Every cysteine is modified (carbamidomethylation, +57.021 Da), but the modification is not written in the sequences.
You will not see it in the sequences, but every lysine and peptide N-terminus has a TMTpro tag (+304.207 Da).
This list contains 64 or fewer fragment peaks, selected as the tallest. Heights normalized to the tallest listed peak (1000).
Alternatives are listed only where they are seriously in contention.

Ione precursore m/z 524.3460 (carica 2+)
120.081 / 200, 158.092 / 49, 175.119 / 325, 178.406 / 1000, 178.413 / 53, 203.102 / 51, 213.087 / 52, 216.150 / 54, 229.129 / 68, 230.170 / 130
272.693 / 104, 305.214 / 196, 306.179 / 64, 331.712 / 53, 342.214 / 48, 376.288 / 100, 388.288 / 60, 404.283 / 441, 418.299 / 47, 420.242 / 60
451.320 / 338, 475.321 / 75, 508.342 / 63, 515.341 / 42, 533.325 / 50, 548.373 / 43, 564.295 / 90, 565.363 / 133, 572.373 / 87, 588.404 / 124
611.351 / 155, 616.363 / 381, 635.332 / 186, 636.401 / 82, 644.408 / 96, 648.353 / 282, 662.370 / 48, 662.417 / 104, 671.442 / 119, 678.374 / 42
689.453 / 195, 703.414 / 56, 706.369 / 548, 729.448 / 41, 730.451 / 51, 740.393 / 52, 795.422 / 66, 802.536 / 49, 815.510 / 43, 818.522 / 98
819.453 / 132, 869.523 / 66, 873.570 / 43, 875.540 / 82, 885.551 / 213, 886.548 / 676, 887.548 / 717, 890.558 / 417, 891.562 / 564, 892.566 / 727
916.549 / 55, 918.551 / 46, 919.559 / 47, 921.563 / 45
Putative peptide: VALTLAR
Match probability: 99%
PTMs: only the fixed ones
Elemental formula: C41[13C]7H87N11[15N]2O12
Calculated mass: 1046.6773 Da
Mass error: +0.2 ppm
Backbone bonds with an ion: 6 of 6
Assignments: 158.092 (y1-NH3) | 175.119 (y1) | 229.129 (y2-NH3) | 305.214 (cleaved tag) | 342.214 (y3-NH3) | 376.288 (a1) | 404.283 (b1) | 475.321 (b2) | 515.341 (parent-H2O^2) | 588.404 (b3) | 644.408 (y6) | 671.442 (b4-H2O) | 689.453 (b4) | 802.536 (b5) | 873.570 (b6)

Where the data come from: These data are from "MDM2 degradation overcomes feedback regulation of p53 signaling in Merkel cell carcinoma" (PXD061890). Sample species: Homo sapiens. Protein cleavage by trypsin. MS2 spectra: HCD, acquired on Orbitrap Fusion Lumos.